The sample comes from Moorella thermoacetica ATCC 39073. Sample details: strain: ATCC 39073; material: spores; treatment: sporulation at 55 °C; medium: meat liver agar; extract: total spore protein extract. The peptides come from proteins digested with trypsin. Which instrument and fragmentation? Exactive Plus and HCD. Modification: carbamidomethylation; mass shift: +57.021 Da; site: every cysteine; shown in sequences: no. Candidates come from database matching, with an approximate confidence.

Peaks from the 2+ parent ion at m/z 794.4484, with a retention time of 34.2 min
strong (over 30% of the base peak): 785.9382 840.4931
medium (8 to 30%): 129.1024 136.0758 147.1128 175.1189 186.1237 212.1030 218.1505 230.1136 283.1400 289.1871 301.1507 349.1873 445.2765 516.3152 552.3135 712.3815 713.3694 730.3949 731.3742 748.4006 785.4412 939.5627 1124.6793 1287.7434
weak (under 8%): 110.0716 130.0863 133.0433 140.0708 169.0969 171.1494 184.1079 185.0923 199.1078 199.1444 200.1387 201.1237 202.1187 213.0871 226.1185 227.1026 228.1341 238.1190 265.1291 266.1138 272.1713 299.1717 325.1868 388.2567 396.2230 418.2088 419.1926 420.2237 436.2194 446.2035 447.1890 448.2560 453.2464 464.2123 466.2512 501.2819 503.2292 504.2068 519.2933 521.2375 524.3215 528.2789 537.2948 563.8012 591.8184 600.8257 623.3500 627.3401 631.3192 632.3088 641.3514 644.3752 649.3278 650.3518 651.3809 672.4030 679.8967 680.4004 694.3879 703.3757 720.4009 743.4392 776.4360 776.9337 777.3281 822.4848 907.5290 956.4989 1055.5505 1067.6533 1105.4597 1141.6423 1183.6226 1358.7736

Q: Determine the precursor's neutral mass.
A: 1586.882 Da, obtained as 2 × (m/z − 1.00728).

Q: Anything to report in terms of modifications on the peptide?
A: No, none.

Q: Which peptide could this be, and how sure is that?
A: QTAYGKVPAGVAGVAAK
Certainty: 99%
Also possible: none found

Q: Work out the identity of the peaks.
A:
129.1024 → y(1)-H2O
130.0863 → y(1)-NH3
136.0758 → Imm-Y
147.1128 → y(1)
169.0969 → PA internal
186.1237 → GK internal
200.1387 → y(2)-H2O
201.1237 → y(2)-NH3
202.1187 → a(2)
212.1030 → b(2)-H2O
213.0871 → b(2)-NH3
218.1505 → y(2)
226.1185 → PAG internal
228.1341 → AGV internal
230.1136 → b(2)
283.1400 → b(3)-H2O
289.1871 → y(3)
299.1717 → AGVA internal
301.1507 → b(3)
325.1868 → VPAG internal
349.1873 → YGK internal
388.2567 → y(4)
396.2230 → PAGVA internal
420.2237 → AYGK internal
436.2194 → a(4)
445.2765 → y(5)
446.2035 → b(4)-H2O
447.1890 → b(4)-NH3
448.2560 → YGKV internal
453.2464 → PAGVAG internal
464.2123 → b(4)
503.2292 → b(5)-H2O
504.2068 → b(5)-NH3
516.3152 → y(6)
521.2375 → b(5)
528.2789 → b(11)-NH3^2
563.8012 → b(12)-NH3^2
591.8184 → b(13)-H2O^2
600.8257 → b(13)^2
631.3192 → b(6)-H2O
632.3088 → b(6)-NH3
641.3514 → b(14)-H2O^2
644.3752 → y(14)^2
649.3278 → b(6)
650.3518 → b(14)^2
672.4030 → y(8)
679.8967 → y(15)^2
680.4004 → y(15)^2 M+1
712.3815 → b(16)-H2O^2
720.4009 → a(7)
730.3949 → b(7)-H2O
731.3742 → b(7)-NH3
743.4392 → y(9)
748.4006 → b(7)
785.4412 → precursor-H2O^2
785.9382 → precursor-NH3^2
840.4931 → y(10)
939.5627 → y(11)
1055.5505 → b(11)-NH3
1067.6533 → y(12)
1124.6793 → y(13)
1183.6226 → b(13)-NH3
1287.7434 → y(14)
1358.7736 → y(15)

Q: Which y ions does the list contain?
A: y1, y2, y3, y4, y5, y6, y8, y9, y10, y11, y12, y13, y14 and y15.

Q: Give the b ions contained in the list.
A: b2, b3, b4, b5, b6, b7, b13 and b14.